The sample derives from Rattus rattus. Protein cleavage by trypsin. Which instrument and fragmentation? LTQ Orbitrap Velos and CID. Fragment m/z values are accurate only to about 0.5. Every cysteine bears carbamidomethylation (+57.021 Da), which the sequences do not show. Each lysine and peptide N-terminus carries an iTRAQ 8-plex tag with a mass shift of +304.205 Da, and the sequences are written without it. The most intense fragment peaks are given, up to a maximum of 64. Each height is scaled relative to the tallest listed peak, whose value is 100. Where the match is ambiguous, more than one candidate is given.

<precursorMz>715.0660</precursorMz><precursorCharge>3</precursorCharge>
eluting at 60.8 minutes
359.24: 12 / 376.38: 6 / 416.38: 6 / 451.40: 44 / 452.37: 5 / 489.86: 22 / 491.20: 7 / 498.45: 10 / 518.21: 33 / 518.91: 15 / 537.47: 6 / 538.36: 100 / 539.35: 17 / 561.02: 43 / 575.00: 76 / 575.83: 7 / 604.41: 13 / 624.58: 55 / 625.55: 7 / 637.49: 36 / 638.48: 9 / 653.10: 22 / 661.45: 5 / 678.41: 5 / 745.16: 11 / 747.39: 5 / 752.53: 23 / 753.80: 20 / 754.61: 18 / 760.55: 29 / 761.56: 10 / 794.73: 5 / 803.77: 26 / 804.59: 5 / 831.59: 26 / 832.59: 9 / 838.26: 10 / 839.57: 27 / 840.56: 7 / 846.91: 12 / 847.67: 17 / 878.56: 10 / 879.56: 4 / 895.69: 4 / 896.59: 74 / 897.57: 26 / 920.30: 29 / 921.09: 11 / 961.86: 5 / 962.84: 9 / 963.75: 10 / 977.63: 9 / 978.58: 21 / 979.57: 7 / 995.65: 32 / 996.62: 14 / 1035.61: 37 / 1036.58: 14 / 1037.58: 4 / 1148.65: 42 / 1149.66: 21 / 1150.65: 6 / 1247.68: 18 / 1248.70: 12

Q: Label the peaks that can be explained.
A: b1 at 376.38, y1 at 451.40, y1 M+1 at 452.37, y7++ at 498.45, b8++ at 518.21, y2 at 538.36, y2 M+1 at 539.35, b9++ at 575.00, b3 at 604.41, b10++ at 624.58, y3 at 637.49, y3 M+1 at 638.48, b11++ at 653.10, b4 at 661.45, b13-H2O++ at 745.16, y4 at 752.53, b5 at 760.55, b5 M+1 at 761.56, b14-H2O++ at 794.73, b14++ at 803.77, b6 at 831.59, b6 M+1 at 832.59, y5 at 839.57, y5 M+1 at 840.56, b15++ at 846.91, y6-H2O at 878.56, y6 at 896.59, y6 M+1 at 897.57, y7-H2O at 977.63, b7 at 978.58, b7 M+1 at 979.57, y7 at 995.65, y7 M+1 at 996.62, b8 at 1035.61, b8 M+1 at 1036.58, b9 at 1148.65, b9 M+1 at 1149.66, b10 at 1247.68, b10 M+1 at 1248.70

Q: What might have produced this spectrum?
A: ADIGVAM[Oxidation]GIVGSDVSK 99%

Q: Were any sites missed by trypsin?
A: No missed sites.